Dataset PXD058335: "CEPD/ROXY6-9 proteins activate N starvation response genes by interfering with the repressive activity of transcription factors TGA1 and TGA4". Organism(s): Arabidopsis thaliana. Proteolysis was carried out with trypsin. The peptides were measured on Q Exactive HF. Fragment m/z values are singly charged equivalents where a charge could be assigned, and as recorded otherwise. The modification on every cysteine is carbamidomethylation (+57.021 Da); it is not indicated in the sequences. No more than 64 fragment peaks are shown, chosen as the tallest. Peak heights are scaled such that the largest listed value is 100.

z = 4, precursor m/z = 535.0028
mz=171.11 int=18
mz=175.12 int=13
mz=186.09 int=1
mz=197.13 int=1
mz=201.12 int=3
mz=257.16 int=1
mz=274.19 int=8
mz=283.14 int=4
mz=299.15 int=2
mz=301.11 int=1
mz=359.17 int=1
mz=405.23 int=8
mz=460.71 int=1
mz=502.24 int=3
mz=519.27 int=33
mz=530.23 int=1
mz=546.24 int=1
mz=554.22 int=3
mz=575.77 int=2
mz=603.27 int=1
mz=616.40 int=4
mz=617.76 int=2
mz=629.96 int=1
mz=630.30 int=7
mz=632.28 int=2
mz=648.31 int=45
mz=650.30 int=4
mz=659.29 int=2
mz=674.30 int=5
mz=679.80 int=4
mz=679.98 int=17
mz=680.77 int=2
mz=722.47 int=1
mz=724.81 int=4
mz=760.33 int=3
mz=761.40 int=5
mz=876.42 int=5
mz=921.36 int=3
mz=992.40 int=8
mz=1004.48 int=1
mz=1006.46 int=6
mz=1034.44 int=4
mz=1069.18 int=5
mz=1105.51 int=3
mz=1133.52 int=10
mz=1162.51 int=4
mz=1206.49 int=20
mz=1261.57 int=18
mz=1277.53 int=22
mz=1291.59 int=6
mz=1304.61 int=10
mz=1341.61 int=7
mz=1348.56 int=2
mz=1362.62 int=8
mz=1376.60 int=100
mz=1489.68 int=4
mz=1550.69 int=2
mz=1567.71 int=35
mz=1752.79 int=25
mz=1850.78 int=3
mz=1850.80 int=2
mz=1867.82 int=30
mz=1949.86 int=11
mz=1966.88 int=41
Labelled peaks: y1 +R (175.12); y2 +V (274.19); y3 +M (405.23); y4 +N (519.27); y5 +E (648.31); y6 +I (761.40); y7 +D (876.42); y8 +Q (1004.48); y13 (1567.71); y15 +GQ (1752.79); y16 +D (1867.82); y17 +V (1966.88); b2 +VA (171.11); b9 (921.36); b10 +I (1034.44); b11 +V (1133.52); b12 +Q (1261.57); b13 +D (1376.60); b14 +I (1489.68); y2-17 (257.16); y4-17 (502.24); y5-18 (630.30); y13-17 (1550.69); y16-17 (1850.78); y17-17 (1949.86); a10 (1006.46); int GQ (186.09); int SI (201.12); int GQP (283.14); int DGQ (301.11)
Peptide call: VAVDGQPESIVQDIENMVR with a calcium ion in place of two protons (+37.947 Da); the site is not settled (confidence 0.90)